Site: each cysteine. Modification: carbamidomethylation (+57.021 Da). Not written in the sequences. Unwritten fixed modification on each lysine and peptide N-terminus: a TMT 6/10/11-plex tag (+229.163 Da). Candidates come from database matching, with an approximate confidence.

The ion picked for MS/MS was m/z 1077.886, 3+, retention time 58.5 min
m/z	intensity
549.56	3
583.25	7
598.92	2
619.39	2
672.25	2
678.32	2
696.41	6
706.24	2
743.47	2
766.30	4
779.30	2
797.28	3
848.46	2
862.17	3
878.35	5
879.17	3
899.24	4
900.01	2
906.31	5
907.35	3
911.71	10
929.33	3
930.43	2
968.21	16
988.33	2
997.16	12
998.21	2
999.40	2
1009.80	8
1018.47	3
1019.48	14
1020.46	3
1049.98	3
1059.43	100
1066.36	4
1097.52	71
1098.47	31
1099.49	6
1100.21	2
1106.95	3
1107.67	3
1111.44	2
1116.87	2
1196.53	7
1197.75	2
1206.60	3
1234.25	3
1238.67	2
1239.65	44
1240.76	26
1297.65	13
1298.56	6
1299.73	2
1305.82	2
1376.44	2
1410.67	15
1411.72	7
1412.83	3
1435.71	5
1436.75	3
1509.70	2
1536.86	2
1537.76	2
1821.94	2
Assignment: EIAEAYLGYPVTN(deam)AVITVPAYFNDSQR
Certainty: 0.90
PTMs: deamidation on N13; Chemical formula: C145[13C]4H224N33[15N]O46; Calculated monoisotopic mass: 3230.6339 Da; Protein match: Heat shock 70 kDa protein 1A (HSPA1A, P0DMV8); Position in protein: 129-155; Protein's organism: Homo sapiens; Order not fixed by the main ion series: E1-A5, G8-Y9, P10-V11, N13-A14, P19-A20, F22-R27
Matched peaks:
549.56	3	unassigned
583.25	7	unassigned
598.92	2	y10(2+)
619.39	2	unassigned
672.25	2	unassigned
678.32	2	unassigned
696.41	6	unassigned
706.24	2	unassigned
743.47	2	b5
766.30	4	y6
779.30	2	unassigned
797.28	3	unassigned
848.46	2	unassigned
862.17	3	unassigned
878.35	5	unassigned
879.17	3	unassigned
899.24	4	unassigned
900.01	2	unassigned
906.31	5	b6
907.35	3	b6 M+1
911.71	10	b15(2+)
929.33	3	y7
930.43	2	y7 M+1
968.21	16	b16(2+)
988.33	2	unassigned
997.16	12	y18(2+)
998.21	2	unassigned
999.40	2	unassigned
1009.80	8	b17-18(2+)
1018.47	3	b17(2+)
1019.48	14	b7
1020.46	3	b7 M+1
1049.98	3	unassigned
1059.43	100	unassigned
1066.36	4	unassigned
1097.52	71	y9
1098.47	31	y9 M+1
1099.49	6	unassigned
1100.21	2	unassigned
1106.95	3	y20(2+)
1107.67	3	unassigned
1111.44	2	unassigned
1116.87	2	unassigned
1196.53	7	y10
1197.75	2	unassigned
1206.60	3	unassigned
1234.25	3	unassigned
1238.67	2	unassigned
1239.65	44	b9
1240.76	26	b9 M+1
1297.65	13	y11
1298.56	6	y11 M+1
1299.73	2	unassigned
1305.82	2	unassigned
1376.44	2	unassigned
1410.67	15	y12
1411.72	7	y12 M+1
1412.83	3	unassigned
1435.71	5	b11
1436.75	3	b11 M+1
1509.70	2	y13
1536.86	2	b12
1537.76	2	b12 M+1
1821.94	2	b15

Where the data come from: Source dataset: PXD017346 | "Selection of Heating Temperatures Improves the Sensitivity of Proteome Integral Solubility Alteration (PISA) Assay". This sample is of Homo sapiens origin. The study evaluates how the choice of heating temperatures affects the sensitivity of the proteome integral solubility alteration (PISA) thermal shift assay. Human cell line lysate was treated with a ligand (here 10 mM NAD) or control, heated at selected temperatures (52 and 54 °C), and the soluble fractions were compared by TMT-based quantitative proteomics. Experimental condition: material: cell line lysate. Enzyme: trypsin. Setup: Orbitrap Fusion, CID. Low-resolution MS/MS; allow 0.5 m/z on fragment masses.